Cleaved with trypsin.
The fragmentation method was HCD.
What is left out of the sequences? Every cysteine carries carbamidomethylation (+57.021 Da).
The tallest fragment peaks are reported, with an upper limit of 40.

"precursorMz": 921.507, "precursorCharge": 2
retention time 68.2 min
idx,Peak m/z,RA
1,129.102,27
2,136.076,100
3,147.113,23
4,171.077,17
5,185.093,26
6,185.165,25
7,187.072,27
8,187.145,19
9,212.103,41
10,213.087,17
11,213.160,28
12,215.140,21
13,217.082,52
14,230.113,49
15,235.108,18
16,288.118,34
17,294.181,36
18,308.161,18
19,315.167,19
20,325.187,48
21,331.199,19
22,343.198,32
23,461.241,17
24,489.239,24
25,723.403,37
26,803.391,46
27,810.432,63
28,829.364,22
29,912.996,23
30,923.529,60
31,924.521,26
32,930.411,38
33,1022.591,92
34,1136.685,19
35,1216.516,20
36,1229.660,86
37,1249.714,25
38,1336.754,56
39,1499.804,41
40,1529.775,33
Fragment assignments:
y1-H2O	129.102
immonium Y	136.076
y1	147.113
internal IV-CO	185.165
internal TL-CO	187.145
b2-H2O	212.103
b2-NH3	213.087
internal IV	213.160
internal TL	215.140
b2	230.113
y2	294.181
internal SNI	315.167
b3-H2O	325.187
b3	343.198
b4-NH3	489.239
y7	723.403
b7-NH3	803.391
y8	810.432
prec-NH3(2+)	912.996
y9	923.529
y10	1022.591
y12	1249.714
y13	1336.754
y14	1499.804
Proposed peptides:
1. QTLYSNIVLSGGTTLFK, high
Modifications: none
Bonds covered: 10 of 16
Residues whose order the peaks leave open: Q1-T2, N6-I7, G11-L15